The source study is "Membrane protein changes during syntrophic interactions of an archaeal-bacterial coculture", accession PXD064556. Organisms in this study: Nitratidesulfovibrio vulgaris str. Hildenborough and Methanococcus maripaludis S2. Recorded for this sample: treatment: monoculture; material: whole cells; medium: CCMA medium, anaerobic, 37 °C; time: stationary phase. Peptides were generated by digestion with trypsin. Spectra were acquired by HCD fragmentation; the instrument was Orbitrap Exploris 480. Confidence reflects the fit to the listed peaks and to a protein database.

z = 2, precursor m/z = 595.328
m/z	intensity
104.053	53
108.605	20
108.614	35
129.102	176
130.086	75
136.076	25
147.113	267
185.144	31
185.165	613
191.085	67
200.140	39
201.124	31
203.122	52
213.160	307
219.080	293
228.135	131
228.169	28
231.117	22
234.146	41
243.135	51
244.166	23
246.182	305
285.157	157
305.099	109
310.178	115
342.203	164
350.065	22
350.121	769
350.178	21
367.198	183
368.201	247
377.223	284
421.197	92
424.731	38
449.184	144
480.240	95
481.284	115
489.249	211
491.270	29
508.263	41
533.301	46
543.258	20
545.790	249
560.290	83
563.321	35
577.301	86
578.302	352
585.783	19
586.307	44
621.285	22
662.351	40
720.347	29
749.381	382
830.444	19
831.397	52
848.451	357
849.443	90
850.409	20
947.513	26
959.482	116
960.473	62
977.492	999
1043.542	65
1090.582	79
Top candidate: VIEVSERTEK
Probability: 99%
Runners-up: none
Modified residues: none | Formula: C50H88N14O19 | Monoisotopic mass: 1188.6350 Da | Share of listed intensity explained: 50% | Residues whose order the peaks leave open: R7-E9
Explained peaks: 977.492 is y_8; 185.165 is a_2; 749.381 is y_6; 848.451 is y_7; 213.160 is b_2; 147.113 is y_1; 545.790 is y_9²⁺; 489.249 is y_8²⁺; 129.102 is y_1-H2O; 342.203 is b_3; 959.482 is y_8-H2O; 480.240 is y_8-H2O²⁺; 1090.582 is y_9; 130.086 is y_1-NH3; 1043.542 is b_9; 960.473 is y_8-NH3; 243.135 is int(IE); 533.301 is y_4; 662.351 is y_5; 424.731 is y_7²⁺; 830.444 is y_7-H2O